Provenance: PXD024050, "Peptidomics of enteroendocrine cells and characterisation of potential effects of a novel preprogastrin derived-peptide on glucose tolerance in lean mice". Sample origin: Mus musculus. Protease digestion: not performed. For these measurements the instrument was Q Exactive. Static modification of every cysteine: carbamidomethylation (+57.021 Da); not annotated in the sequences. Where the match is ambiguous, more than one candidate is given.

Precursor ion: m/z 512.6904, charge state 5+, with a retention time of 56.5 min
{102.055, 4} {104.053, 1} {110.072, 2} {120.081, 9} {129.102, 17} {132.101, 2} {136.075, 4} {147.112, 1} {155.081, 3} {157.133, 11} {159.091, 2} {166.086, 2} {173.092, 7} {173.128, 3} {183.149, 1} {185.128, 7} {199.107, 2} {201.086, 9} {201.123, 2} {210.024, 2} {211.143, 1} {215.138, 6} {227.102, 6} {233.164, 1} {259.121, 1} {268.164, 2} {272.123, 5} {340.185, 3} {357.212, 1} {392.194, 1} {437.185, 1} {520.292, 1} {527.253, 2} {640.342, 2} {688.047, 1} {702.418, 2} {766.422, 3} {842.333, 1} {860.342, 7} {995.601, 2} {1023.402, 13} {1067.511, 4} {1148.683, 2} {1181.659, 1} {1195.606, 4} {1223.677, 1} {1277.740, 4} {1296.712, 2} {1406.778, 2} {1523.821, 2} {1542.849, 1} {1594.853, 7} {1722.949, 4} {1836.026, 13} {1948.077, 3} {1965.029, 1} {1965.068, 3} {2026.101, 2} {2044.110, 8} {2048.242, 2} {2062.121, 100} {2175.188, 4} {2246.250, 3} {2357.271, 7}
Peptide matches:
#1 IAEAIPELKASIKKGEDFVKNMK, very high, 99%
PTMs: none
Elemental formula: C115H195N29O34S
Monoisotopic mass: 2558.4142 Da
Error: +0.6 ppm
Intensity explained: 76%
Bonds covered: 16 of 22
Species: Mus musculus
Residues whose order the peaks leave open: S11-K13, G15-D17, F18-V19, N21-M22
Identified fragments:
{102.055, 4}[Imm-E] {104.053, 1}[Imm-M] {110.072, 2}[?] {120.081, 9}[Imm-F] {129.102, 17}[y1-18] {132.101, 2}[?] {136.075, 4}[?] {147.112, 1}[y1] {155.081, 3}[?] {157.133, 11}[a2] {159.091, 2}[?] {166.086, 2}[?] {173.092, 7}[internal AE-28] {173.128, 3}[internal SI-28] {183.149, 1}[internal IP-28] {185.128, 7}[b2] {199.107, 2}[internal PE-28] {201.086, 9}[internal AE] {201.123, 2}[internal SI] {210.024, 2}[?] {211.143, 1}[internal IP] {215.138, 6}[?] {227.102, 6}[internal PE] {233.164, 1}[?] {259.121, 1}[?] {268.164, 2}[?] {272.123, 5}[internal AEA] {340.185, 3}[internal IPE] {357.212, 1}[?] {392.194, 1}[y3] {437.185, 1}[?] {520.292, 1}[y4] {527.253, 2}[?] {640.342, 2}[?] {688.047, 1}[y18(3+)] {702.418, 2}[?] {766.422, 3}[y6] {842.333, 1}[?] {860.342, 7}[?] {995.601, 2}[?] {1023.402, 13}[?] {1067.511, 4}[y9] {1148.683, 2}[?] {1181.659, 1}[?] {1195.606, 4}[y10] {1223.677, 1}[y22(2+)] {1277.740, 4}[?] {1296.712, 2}[?] {1406.778, 2}[?] {1523.821, 2}[y13] {1542.849, 1}[?] {1594.853, 7}[y14] {1722.949, 4}[y15] {1836.026, 13}[y16] {1948.077, 3}[?] {1965.029, 1}[?] {1965.068, 3}[y17] {2026.101, 2}[?] {2044.110, 8}[y18-18] {2048.242, 2}[?] {2062.121, 100}[y18] {2175.188, 4}[y19] {2246.250, 3}[y20] {2357.271, 7}[y21-18]